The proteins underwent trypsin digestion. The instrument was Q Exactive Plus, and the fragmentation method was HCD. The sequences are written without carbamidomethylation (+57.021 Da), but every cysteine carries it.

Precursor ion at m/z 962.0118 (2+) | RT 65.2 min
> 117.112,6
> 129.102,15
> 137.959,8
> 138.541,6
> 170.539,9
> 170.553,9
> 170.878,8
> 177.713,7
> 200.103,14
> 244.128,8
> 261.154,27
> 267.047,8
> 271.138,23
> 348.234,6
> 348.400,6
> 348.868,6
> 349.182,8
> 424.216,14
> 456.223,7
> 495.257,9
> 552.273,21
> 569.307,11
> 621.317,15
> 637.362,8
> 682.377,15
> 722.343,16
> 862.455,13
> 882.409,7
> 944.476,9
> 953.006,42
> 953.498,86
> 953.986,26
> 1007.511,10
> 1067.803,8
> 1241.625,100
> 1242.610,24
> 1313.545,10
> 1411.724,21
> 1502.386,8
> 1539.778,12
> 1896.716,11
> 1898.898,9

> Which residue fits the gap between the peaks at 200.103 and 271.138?
Gap 71.035: alanine (A), residue mass 71.037.

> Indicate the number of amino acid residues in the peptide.
It has 19 residues.

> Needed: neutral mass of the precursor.
1922.009 Da [(m/z − 1.00728) × 2].

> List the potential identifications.
QAALGAGLPHSVVCTTVNK
Chance of being right: 0.99
Alternative assignments: n/a

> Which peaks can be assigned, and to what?
261.15 y2 +NK; 722.34 y6; 1007.51 y9 +SVV; 1241.63 y11 +PH; 621.32 y11^2; 1411.72 y13 +GL; 1539.78 y15 +GA; 862.46 y17^2 +AL; 200.10 b2 +QA; 271.14 b3 +A; 569.31 b7; 682.38 b8 +L; 129.10 y1-18; 244.13 y2-17; 424.22 b5-17; 495.26 b6-17; 552.27 b7-17; 953.01 precursor-18^2; 953.50 precursor-17^2